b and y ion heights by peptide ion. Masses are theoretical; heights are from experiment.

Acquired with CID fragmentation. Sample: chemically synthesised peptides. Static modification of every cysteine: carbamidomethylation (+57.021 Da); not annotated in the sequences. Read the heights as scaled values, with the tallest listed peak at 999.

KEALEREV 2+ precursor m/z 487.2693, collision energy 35
247.129 3 y2+
258.145 43 b2+
286.158 8 b5++
323.182 8 y5++
329.182 33 b3+
358.701 3 y6++
364.208 35 b6++
403.230 126 y3+
423.222 10 y7++
428.730 126 b7++
442.266 46 b4+
532.273 174 y4+
571.309 45 b5+
645.357 213 y5+
716.394 881 y6+
727.410 26 b6+
845.436 999 y7+
856.452 21 b7+

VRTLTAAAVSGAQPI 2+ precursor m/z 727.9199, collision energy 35
229.155 262 y2+
256.177 6 b2+
357.213 39 y3+
357.219 39 b7++
357.224 39 b3+
392.737 2 b8++
428.250 9 y4+
442.272 15 b9++
470.309 30 b4+
485.272 21 y5+
514.298 52 b11++
549.817 49 b12++
571.356 37 b5+
572.304 209 y6+
613.846 218 b13++
642.393 64 b6+
662.373 83 b14++
671.372 128 y7+
678.386 1 y14++
713.430 99 b7+
742.409 39 y8+
784.468 160 b8+
813.446 36 y9+
883.536 570 b9+
884.484 233 y10+
970.568 123 b10+
985.531 18 y11+
1027.589 32 b11+
1098.615 162 y12+
1098.627 162 b12+
1199.663 11 y13+
1226.685 999 b13+

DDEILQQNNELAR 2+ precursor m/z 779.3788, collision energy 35
231.061 21 b2+
246.156 72 y2+
359.240 141 y3+
360.104 317 b3+
422.717 4 y7++
473.188 454 b4+
486.746 40 y8++
488.283 130 y4+
543.289 84 y9++
586.272 491 b5+
599.831 172 y10++
602.326 194 y5+
664.352 140 y11++
714.330 299 b6+
716.369 503 y6+
721.865 19 y12++
842.389 207 b7+
844.427 760 y7+
956.432 141 b8+
972.486 999 y8+
1070.475 105 b9+
1085.570 824 y9+
1198.654 46 y10+
1199.517 203 b10+
1312.602 179 b11+
1327.696 4 y11+
1383.639 213 b12+

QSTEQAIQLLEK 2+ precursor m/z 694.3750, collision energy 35
216.098 27 b2+
276.155 169 y2+
317.146 15 b3+
372.237 1 y6++
389.239 232 y3+
446.188 68 b4+
471.785 12 y8++
502.324 384 y4+
536.306 10 y9++
574.247 52 b5+
586.830 84 y10++
630.346 999 y11++
630.382 999 y5+
645.284 51 b6+
743.466 629 y6+
758.368 76 b7+
814.503 705 y7+
886.427 78 b8+
942.562 436 y8+
999.511 57 b9+
1071.604 113 y9+
1112.595 81 b10+
1172.652 175 y10+
1241.637 74 b11+
1259.684 26 y11+

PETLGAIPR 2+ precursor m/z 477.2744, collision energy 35
175.119 20 y1+
227.103 390 b2+
257.161 2 y5++
272.172 234 y2+
313.703 10 y6++
328.150 264 b3+
364.227 8 y7++
385.256 160 y3+
428.748 4 y8++
441.234 176 b4+
456.293 160 y4+
498.256 21 b5+
513.314 939 y5+
569.293 80 b6+
626.398 322 y6+
682.377 91 b7+
727.446 999 y7+
779.430 7 b8+
856.489 114 y8+

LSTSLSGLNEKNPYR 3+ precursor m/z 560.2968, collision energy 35
175.119 2 y1+
201.123 52 b2+
218.121 3 y3++
275.143 8 y4++
302.171 6 b3+
338.182 3 y2+
339.190 4 y5++
389.203 12 b4+
403.711 5 y6++
435.235 16 y3+
460.733 38 y7++
502.287 50 b5+
517.275 28 y8++
545.786 113 y9++
565.806 2 b11++
589.302 299 y10++
589.319 299 b6+
622.828 12 b12++
645.844 118 y11++
646.341 112 b7+
671.354 2 b13++
677.373 3 y5+
689.360 347 y12++
739.884 999 y13++
759.425 3 b8+
783.400 245 y14++
806.416 1 y6+
873.468 1 b9+
920.458 2 y7+
1002.510 2 b10+
1033.542 1 y8+
1090.564 1 y9+
1130.605 1 b11+
1177.596 1 y10+
1244.648 1 b12+

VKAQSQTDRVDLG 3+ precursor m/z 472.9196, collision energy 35
150.108 1 b3++
189.123 54 y2+
214.137 4 b4++
228.171 39 b2+
257.653 11 b5++
280.164 4 y5++
299.208 19 b3+
304.150 57 y3+
321.682 51 b6++
372.206 41 b7++
388.201 66 y7++
403.219 23 y4+
427.266 79 b4+
429.719 33 b8++
452.230 25 y8++
495.746 30 y9++
507.770 33 b9++
514.298 96 b5+
557.304 130 b10++
559.320 29 y5+
595.294 100 y11++
614.818 653 b11++
642.357 37 b6+
659.341 51 y12++
671.360 999 b12++
674.347 62 y6+
743.405 7 b7+
775.394 107 y7+
858.432 3 b8+
903.453 1 y8+
990.485 1 y9+

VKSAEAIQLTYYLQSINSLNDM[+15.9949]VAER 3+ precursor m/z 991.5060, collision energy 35
293.663 3 b6++
304.162 38 y2+
311.155 15 y5++
315.203 5 b3+
350.205 4 b7++
375.199 153 y3+
414.235 22 b8++
474.267 81 y4+
482.232 34 y8++
515.282 36 b5+
521.301 22 b10++
525.748 58 y9++
586.320 68 b6+
621.302 70 y5+
639.311 66 y11++
684.364 68 b12++
699.404 243 b7+
736.329 244 y6+
803.399 75 y14++
827.462 141 b8+
848.451 142 b15++
850.372 538 y7+
884.930 59 y15++
904.993 187 b16++
940.546 215 b9+
962.015 497 b17++
963.456 999 y8+
966.462 739 y16++
1005.531 79 b18++
1016.986 76 y17++
1041.594 143 b10+
1050.488 403 y9+
1062.073 94 b19++
1073.528 87 y18++
1119.094 130 b20++
1137.557 113 y19++
1164.531 925 y10+
1176.608 105 b21++
1204.657 104 b11+
1229.618 91 y21++
1277.615 139 y11+
1299.660 335 b23++
1329.658 119 y23++
1335.178 77 b24++
1364.647 238 y12+
1367.721 134 b12+
1399.699 291 b25++
1480.805 68 b13+
1492.706 64 y13+
1605.790 34 y14+
1608.863 55 b14+
1695.895 21 b15+
1768.853 10 y15+
1808.979 30 b16+
1923.022 27 b17+
1931.917 6 y16+

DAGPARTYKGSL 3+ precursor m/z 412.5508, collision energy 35
132.102 7 y1+
187.071 399 b2+
219.134 3 y2+
244.093 78 b3+
276.155 40 y3+
284.160 4 y5++
284.646 9 b6++
334.684 4 y6++
335.169 9 b7++
341.146 12 b4+
404.250 37 y4+
412.183 1 b5+
416.701 2 b8++
448.253 48 y8++
496.780 999 y9++
509.259 3 b10++
552.775 32 b11++
560.809 43 y11++
567.314 36 y5+
568.284 10 b6+
668.361 26 y6+
669.331 12 b7+
824.462 1 y7+
832.395 1 b8+

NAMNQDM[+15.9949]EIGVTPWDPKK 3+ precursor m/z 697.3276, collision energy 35
244.147 12 y4++
275.208 5 y2+
317.128 61 b3+
337.187 9 y5++
372.261 86 y3+
385.713 78 y6++
431.171 15 b4+
436.237 84 y7++
485.771 22 y8++
487.287 29 y4+
514.282 67 y9++
559.229 43 b5+
635.346 34 y11++
673.367 62 y5+
674.256 117 b6+
708.863 39 y12++
766.377 141 y13++
770.420 127 y6+
830.406 162 y14++
871.467 88 y7+
887.427 999 y15++
950.334 50 b8+
970.536 22 y8+
988.466 40 y17++
1027.557 36 y9+
1063.418 34 b9+
1120.440 22 b10+
1140.641 4 y10+
1219.508 39 b11+
1320.556 15 b12+
1417.609 1 b13+
1659.805 2 y14+
1718.715 6 b15+

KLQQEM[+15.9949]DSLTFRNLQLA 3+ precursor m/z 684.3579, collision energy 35
203.139 21 y2+
242.186 5 b2+
314.177 10 b5++
331.198 21 y3+
370.245 4 b3+
431.251 4 y7++
444.282 7 y4+
445.208 4 b7++
481.775 4 y8++
488.724 12 b8++
498.303 12 b4+
538.317 10 y9++
545.266 29 b9++
558.325 12 y5+
595.790 61 b10++
627.346 19 b5+
639.346 92 y11++
669.324 37 b11++
714.426 15 y6+
747.375 54 b12++
774.381 8 b6+
777.385 10 y13++
804.396 24 b13++
841.414 4 y14++
860.938 295 b14++
889.408 9 b7+
905.444 17 y15++
924.967 999 b15++
962.542 43 y8+
976.440 9 b8+
981.509 40 b16++
1075.626 2 y9+
1089.525 9 b9+
1162.658 1 y10+
1190.572 3 b10+
1277.685 1 y11+
1337.641 1 b11+
1424.720 1 y12+

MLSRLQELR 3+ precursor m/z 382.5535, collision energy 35
175.119 51 y1+
209.126 7 y3++
244.636 12 b4++
245.132 123 b2+
273.156 6 y4++
288.203 54 y2+
301.178 10 b5++
332.164 8 b3+
365.207 136 b6++
407.748 14 y6++
417.246 27 y3+
429.729 11 b7++
451.264 999 y7++
486.271 10 b8++
488.265 11 b4+
507.806 728 y8++
545.304 303 y4+
601.349 7 b5+
658.388 1 y5+
814.489 1 y6+
858.450 1 b7+

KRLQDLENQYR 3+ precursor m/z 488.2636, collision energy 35
175.119 97 y1+
199.647 16 b3++
263.677 27 b4++
285.203 33 b2+
290.646 42 y4++
321.190 390 b5++
338.182 246 y2+
355.167 113 y5++
377.732 229 b6++
398.287 36 b3+
411.709 134 y6++
442.253 232 b7++
466.241 280 y3+
469.222 73 y7++
499.275 61 b8++
526.346 77 b4+
533.252 24 y8++
563.304 118 b9++
580.284 999 y4+
589.794 22 y9++
641.373 178 b5+
644.836 40 b10++
667.844 201 y10++
709.326 640 y5+
754.457 73 b6+
822.410 200 y6+
883.500 49 b7+
937.437 31 y7+
997.543 8 b8+